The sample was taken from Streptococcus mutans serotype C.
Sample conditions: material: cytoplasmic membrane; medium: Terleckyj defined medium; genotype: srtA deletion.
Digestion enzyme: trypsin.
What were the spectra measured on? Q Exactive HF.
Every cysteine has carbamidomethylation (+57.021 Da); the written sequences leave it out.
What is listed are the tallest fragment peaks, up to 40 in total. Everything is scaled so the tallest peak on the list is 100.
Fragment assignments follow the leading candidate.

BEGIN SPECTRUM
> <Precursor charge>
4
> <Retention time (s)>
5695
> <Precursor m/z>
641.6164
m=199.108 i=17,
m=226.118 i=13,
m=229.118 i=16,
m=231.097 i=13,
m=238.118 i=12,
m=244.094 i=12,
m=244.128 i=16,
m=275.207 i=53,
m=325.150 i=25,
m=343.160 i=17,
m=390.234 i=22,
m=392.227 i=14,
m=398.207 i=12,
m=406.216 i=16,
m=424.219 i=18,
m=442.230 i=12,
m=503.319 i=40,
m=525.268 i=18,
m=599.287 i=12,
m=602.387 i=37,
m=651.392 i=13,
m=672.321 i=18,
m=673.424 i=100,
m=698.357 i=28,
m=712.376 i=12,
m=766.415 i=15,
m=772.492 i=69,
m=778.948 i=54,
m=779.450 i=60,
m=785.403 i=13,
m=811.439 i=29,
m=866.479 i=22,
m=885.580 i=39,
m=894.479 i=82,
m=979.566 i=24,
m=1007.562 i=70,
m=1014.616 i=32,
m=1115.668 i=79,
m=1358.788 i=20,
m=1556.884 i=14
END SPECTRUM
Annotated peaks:
199.108  internal PT
229.118  b2
231.097  internal TE
244.094  internal DGA
244.128  internal DK
275.207  y2
343.160  internal PTGS
390.234  y3
442.230  internal PTGSV
503.319  y4
602.387  y5
651.392  y12 2+
673.424  y6
712.376  b7
766.415  b16-H2O 2+
772.492  y7
778.948  y15 2+
779.450  y15 2+ isotope
811.439  b8
885.580  y8
979.566  a10
1007.562  b10
1014.616  y9
1115.668  y10
1358.788  y13
1556.884  y15
Peptide call: LDGAAQRVPVPTGSVTELVAVLDKK
P(correct): 0.99
Modifications: none; Monoisotopic mass: 2562.4381 Da; Precursor error: -0.6 ppm; Explained intensity: 75%; Backbone bonds with an ion: 15 of 24; Protein match: Glyceraldehyde-3-phosphate dehydrogenase (gapC, Q8DVV3); Organism: Streptococcus mutans; Residues the ladder does not order: L1-D2, G3-R7, P9-V10, P11-T12, S14-V15